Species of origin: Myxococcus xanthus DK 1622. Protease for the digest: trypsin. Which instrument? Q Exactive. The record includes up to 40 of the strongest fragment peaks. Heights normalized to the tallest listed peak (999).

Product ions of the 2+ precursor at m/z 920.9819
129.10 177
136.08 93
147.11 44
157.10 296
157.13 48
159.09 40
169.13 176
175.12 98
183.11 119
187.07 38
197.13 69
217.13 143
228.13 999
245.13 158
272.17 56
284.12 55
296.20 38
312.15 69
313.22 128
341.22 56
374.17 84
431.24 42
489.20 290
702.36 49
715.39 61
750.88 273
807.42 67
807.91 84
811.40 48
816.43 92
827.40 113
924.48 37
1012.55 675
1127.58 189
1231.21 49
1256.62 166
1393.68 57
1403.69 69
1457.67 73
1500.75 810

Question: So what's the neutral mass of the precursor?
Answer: 1839.949 Da; that is (m/z − 1.00728) times 2.

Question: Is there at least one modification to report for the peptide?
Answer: Nope.

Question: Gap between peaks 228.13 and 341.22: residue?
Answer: It works out to 113.09, which fits leucine or isoleucine (L/I) (residue mass 113.08).

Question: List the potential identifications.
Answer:
1. GVALPFEDPVTNAVNAAR	0.99

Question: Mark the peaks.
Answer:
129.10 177 a2
136.08 93 ?
147.11 44 ?
157.10 296 b2
157.13 48 ?
159.09 40 ?
169.13 176 PV-CO internal
175.12 98 y1
183.11 119 ?
187.07 38 ?
197.13 69 PV internal
217.13 143 PF-CO internal
228.13 999 b3
245.13 158 PF internal
272.17 56 ?
284.12 55 ?
296.20 38 ?
312.15 69 DPV internal
313.22 128 a4
341.22 56 b4
374.17 84 PFE internal
431.24 42 y4
489.20 290 PFED internal
702.36 49 ?
715.39 61 y7
750.88 273 y14++
807.42 67 y15++
807.91 84 ?
811.40 48 b8-H2O
816.43 92 y8
827.40 113 ?
924.48 37 ?
1012.55 675 y10
1127.58 189 y11
1231.21 49 ?
1256.62 166 y12
1393.68 57 ?
1403.69 69 y13
1457.67 73 ?
1500.75 810 y14